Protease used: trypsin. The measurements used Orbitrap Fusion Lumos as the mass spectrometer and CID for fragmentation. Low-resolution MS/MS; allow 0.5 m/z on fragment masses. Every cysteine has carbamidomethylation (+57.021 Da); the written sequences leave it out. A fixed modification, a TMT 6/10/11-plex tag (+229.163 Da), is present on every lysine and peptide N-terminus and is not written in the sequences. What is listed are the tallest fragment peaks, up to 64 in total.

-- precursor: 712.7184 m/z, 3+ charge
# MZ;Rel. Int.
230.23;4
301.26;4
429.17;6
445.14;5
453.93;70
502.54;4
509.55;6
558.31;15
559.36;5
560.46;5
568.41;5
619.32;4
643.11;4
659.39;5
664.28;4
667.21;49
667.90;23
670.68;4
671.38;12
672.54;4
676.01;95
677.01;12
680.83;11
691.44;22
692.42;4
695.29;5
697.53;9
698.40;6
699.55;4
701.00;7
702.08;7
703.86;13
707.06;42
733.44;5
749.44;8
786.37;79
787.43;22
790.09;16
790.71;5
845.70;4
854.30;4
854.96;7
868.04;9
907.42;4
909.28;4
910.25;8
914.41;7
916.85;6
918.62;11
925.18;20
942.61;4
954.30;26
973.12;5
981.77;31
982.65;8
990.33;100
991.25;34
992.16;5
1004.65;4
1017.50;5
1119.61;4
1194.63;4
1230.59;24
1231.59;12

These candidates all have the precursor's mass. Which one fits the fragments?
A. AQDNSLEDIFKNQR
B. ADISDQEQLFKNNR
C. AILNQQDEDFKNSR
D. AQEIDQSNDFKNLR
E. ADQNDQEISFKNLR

Selected: D, AQEIDQSNDFKNLR. Matches (b and y ions) = 5 for A, 6 for B, 4 for C, 17 for D and 7 for E.

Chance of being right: 0.99
Fragment assignments: 301.26 [b1+]; 429.17 [b2+]; 453.93 [y5++]; 558.31 [b3+ or b8++]; 568.41 [y7++]; 671.38 [b4+]; 672.54 [b4+ iso1]; 676.01 [y9++]; 707.06 [p-H2O+++]; 733.44 [y10++]; 786.37 [b5+]; 787.43 [b5+ iso1]; 790.09 [y11++]; 868.04 [b11++]; 914.41 [b6+]; 918.62 [y13++]; 925.18 [b12++]; 981.77 [b13++]; 1004.65 [y6-NH3+]; 1230.59 [b9+]; 1231.59 [b9+ iso1]